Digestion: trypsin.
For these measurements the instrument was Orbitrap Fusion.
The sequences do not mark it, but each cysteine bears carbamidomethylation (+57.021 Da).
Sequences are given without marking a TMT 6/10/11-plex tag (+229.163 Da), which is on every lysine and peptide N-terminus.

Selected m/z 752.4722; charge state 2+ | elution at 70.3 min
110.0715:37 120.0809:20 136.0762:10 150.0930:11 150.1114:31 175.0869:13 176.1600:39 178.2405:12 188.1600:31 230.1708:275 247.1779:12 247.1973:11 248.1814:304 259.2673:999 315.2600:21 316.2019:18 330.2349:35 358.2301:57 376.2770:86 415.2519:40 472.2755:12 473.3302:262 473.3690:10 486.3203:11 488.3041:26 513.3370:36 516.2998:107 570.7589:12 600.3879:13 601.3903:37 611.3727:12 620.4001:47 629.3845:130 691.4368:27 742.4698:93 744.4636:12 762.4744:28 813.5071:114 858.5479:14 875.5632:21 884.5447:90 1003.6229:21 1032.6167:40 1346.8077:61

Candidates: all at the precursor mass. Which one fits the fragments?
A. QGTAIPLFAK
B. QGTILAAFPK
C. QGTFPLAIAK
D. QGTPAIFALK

B

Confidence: near certain, 99%
Explained peaks: immonium F 120.0809, cleaved tag 230.1708, a1 330.2349, b1 358.2301, y1 376.2770, b2 415.2519, y2 473.3302, a3 488.3041, b3 516.2998, a4 601.3903, b4-18 611.3727, y3 620.4001, b4 629.3845, y4 691.4368, b5 742.4698, y5 762.4744, b6 813.5071, y6 875.5632, b7 884.5447